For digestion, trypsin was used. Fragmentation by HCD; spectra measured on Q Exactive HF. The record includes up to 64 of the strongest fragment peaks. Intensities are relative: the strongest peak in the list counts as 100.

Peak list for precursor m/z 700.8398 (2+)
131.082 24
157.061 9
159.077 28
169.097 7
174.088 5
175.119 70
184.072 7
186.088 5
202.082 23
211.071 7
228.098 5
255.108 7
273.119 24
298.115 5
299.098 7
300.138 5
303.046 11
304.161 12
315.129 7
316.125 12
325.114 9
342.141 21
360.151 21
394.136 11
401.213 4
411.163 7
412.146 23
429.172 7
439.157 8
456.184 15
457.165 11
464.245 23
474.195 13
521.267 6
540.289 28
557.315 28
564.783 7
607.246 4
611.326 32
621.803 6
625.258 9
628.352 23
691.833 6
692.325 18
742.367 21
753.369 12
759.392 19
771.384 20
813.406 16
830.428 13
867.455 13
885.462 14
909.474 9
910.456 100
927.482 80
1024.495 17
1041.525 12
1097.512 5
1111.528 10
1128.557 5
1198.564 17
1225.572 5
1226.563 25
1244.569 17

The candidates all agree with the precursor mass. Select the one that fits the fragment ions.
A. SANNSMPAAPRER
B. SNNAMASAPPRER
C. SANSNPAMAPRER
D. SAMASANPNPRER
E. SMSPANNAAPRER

Candidate C: SANSNPAMAPRER. b and y ion matches: 14 for A, 7 for B, 19 for C, 7 for D and 9 for E.

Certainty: almost certain
Annotation:
175.12: y1+
304.16: y2+
557.32: y4+
628.35: y5+
759.39: y6+
830.43: y7+
927.48: y8+
464.25: y8++
1041.53: y9+
521.27: y9++
1128.56: y10+
564.78: y10++
621.80: y11++
159.08: b2+
273.12: b3+
360.15: b4+
474.20: b5+
1097.51: b11+
1226.56: b12+
540.29: y4-NH3+
611.33: y5-NH3+
742.37: y6-NH3+
813.41: y7-NH3+
909.47: y8-H2O+
910.46: y8-NH3+
1024.50: y9-NH3+
1111.53: y10-NH3+
1225.57: y11-NH3+
255.11: b3-H2O+
342.14: b4-H2O+
456.18: b5-H2O+
457.17: b5-NH3+
625.26: b7-NH3+
131.08: a2+
1198.56: a12+
691.83: prec-H2O++
692.33: prec-NH3++
169.10: int PA
174.09: int NS-CO
184.07: int NS-H2O
186.09: int AN
202.08: int NS
298.12: int NSN-H2O
300.14: int PAM
316.13: int NSN